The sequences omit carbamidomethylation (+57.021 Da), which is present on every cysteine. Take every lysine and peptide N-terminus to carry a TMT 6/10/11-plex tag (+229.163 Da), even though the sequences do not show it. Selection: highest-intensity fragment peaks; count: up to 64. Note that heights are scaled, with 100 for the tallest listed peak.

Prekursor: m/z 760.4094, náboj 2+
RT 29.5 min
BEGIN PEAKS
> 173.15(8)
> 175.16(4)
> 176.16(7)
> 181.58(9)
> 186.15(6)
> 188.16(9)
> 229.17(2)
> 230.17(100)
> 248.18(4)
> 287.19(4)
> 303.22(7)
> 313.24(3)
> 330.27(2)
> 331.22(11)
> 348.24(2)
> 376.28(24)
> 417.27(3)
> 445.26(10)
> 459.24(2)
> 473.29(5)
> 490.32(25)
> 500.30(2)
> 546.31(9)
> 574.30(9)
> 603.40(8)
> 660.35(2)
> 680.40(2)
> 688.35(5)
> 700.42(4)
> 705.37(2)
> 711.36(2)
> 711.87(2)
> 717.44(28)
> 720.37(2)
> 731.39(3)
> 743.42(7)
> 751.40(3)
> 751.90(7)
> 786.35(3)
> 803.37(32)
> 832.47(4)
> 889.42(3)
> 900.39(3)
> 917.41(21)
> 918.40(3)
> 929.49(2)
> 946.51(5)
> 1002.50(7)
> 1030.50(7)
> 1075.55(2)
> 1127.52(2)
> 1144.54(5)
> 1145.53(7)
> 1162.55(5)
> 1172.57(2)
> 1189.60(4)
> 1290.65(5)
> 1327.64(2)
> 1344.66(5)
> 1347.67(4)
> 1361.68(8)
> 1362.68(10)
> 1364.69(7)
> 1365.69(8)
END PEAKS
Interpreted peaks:
m/z 230.17: intact tag
m/z 303.22: a1+
m/z 331.22: b1+
m/z 376.28: y1+
m/z 417.27: a2+
m/z 445.26: b2+
m/z 473.29: y2-NH3+
m/z 490.32: y2+
m/z 546.31: a3+
m/z 574.30: b3+
m/z 603.40: y3+
m/z 660.35: a4+
m/z 688.35: b4+
m/z 700.42: y4-NH3+
m/z 717.44: y4+
m/z 751.40: parent-H2O++
m/z 751.90: parent-NH3++
m/z 786.35: b5-NH3+
m/z 803.37: b5+
m/z 832.47: y5+
m/z 889.42: a6+
m/z 900.39: b6-NH3+
m/z 917.41: b6+
m/z 929.49: y6-NH3+
m/z 946.51: y6+
m/z 1002.50: a7+
m/z 1030.50: b7+
m/z 1075.55: y7+
m/z 1127.52: b8-NH3+
m/z 1144.54: b8+
m/z 1172.57: y8-NH3+
m/z 1189.60: y8+
Likeliest peptide: TNENDNINK (secure)
Modified residues: only the fixed ones | Molecular formula: C57[13C]8H108N16[15N]2O23 | Mass error: -0.1 ppm | Bond coverage: 8 of 8 | Protein: TOM1-like protein, putative (PF3D7_1307700, Q8IEN8) | Organism: Plasmodium falciparum | Order taken from the database: none

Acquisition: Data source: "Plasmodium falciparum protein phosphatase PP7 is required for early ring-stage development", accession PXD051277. Sample: Plasmodium falciparum 3D7. The sample was digested using trypsin. The instrument was Orbitrap Eclipse, and the fragmentation method was HCD.